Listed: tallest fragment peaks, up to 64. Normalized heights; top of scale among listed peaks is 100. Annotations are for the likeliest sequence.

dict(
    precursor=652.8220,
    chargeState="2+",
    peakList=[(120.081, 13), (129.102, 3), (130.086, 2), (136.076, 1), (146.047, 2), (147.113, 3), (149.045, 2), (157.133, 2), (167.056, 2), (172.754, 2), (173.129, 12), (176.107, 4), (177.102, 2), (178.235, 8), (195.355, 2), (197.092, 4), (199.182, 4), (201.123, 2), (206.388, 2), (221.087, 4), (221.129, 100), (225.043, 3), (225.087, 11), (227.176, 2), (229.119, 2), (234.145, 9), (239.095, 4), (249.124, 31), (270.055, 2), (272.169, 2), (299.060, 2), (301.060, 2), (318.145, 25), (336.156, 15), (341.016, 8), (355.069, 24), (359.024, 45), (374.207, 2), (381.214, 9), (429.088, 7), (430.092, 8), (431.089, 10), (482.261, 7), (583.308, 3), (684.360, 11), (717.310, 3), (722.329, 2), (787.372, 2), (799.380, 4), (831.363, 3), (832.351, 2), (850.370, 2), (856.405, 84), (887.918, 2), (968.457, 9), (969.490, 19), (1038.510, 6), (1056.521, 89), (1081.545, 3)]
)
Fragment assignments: 147.11 y(1) +K; 234.15 y(2) +S; 381.21 y(3) +F; 482.26 y(4) +T; 583.31 y(5) +T; 684.36 y(6) +T; 799.38 y(7) +D; 856.41 y(8) +G; 969.49 y(9) +I; 1056.52 y(10) +S; 249.12 b(2) +TF; 336.16 b(3) +S; 722.33 b(7); 129.10 y(1)-H2O; 130.09 y(1)-NH3; 1038.51 y(10)-H2O; 318.15 b(3)-H2O; 221.13 a(2); 173.13 int(SI-CO); 201.12 int(SI); 120.08 Imm-F
Best match: TFSIGDTTTFSK
Posterior probability: 99%
Elemental formula: C58H89N13O21
Calculated mass: 1303.6296 Da
Share of listed intensity explained: 69%
Bond coverage: 10 of 11
Species: Trichoplusia ni
Measured neutral mass: 1303.629 Da
Specificity: one end was not made by the enzyme
Order taken from the database: T1-F2

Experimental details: Species listed for the study: Spodoptera frugiperda and Trichoplusia ni. Digestion of the proteins employed trypsin. Charge deconvolution was applied to those fragments whose charge was readable.